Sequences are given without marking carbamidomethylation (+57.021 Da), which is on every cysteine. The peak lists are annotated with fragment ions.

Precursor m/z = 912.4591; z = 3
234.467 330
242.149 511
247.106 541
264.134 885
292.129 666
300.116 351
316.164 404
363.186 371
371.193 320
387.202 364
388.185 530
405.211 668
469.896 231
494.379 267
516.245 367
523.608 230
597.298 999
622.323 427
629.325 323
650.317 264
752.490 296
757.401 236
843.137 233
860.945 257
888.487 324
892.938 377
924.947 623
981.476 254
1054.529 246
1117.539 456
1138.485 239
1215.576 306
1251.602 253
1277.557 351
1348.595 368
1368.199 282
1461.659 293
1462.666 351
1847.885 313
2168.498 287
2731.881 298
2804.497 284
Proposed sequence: unassigned
Observed mass: 2734.355 Da

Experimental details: Sample organism: Homo sapiens. For these measurements the instrument was Q Exactive.